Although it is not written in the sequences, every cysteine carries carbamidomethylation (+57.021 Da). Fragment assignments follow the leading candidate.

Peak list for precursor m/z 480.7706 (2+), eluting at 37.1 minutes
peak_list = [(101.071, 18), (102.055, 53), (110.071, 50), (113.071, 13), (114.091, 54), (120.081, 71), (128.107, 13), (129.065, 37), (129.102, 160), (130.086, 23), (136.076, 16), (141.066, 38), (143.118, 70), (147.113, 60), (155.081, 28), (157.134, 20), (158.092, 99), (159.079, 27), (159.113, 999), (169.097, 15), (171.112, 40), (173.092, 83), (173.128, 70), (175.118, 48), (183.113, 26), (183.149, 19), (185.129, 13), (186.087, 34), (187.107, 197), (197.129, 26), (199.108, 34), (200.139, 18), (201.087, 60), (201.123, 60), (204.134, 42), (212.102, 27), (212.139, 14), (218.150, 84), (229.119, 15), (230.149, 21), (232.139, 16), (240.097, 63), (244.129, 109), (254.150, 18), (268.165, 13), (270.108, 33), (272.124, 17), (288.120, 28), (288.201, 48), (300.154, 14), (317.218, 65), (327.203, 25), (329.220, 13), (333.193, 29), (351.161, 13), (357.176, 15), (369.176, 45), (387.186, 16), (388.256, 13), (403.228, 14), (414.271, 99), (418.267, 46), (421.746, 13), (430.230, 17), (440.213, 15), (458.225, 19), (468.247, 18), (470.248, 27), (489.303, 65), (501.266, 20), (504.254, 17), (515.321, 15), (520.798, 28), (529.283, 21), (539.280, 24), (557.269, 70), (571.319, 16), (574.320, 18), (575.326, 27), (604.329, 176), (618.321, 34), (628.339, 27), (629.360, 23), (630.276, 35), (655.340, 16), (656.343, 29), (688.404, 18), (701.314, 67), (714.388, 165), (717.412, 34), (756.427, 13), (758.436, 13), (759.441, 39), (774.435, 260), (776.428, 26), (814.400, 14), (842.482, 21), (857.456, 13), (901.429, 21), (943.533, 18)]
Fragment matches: 147.11 y1+ +K | 218.15 y2+ +A | 317.22 y3+ +V | 418.27 y4+ +T | 489.30 y5+ +A | 604.33 y6+ +N(+0.98) | 717.41 y7+ +L | 774.44 y8+ +G | 187.11 b2+ +SV | 244.13 b3+ +G | 129.10 y1-H2O+ | 130.09 y1-NH3+ | 200.14 y2-H2O+ | 201.12 y2-NH3+ | 756.43 y8-H2O+ | 169.10 b2-H2O+ | 159.11 a2+ | 143.12 int. GL-CO | 155.08 int. AT-H2O | 171.11 int. GL | 173.09 int. AT | 229.12 int. LN(+0.98) | 270.11 int. N(+0.98)AT-H2O | 288.12 int. N(+0.98)AT | 300.15 int. LN(+0.98)A | 357.18 int. GLN(+0.98)A | 387.19 int. N(+0.98)ATV
Candidates: {"SVGLN(+0.98)ATVAK": "very strong, 99%"}
Bond coverage: 8 of 9; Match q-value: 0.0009; Source protein: 23S rRNA (guanosine-2'-O-)-methyltransferase RlmB (rlmB, Q1LLK6); Neutral mass: 959.527 Da

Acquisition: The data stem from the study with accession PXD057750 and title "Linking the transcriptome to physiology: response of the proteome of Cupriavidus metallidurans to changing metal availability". Sample species: Cupriavidus metallidurans CH34. Experimental condition: medium: Tris-buffered mineral salt medium with sodium gluconate. Proteins were proteolysed with trypsin. Instrument and fragmentation method: Orbitrap Exploris 480, HCD.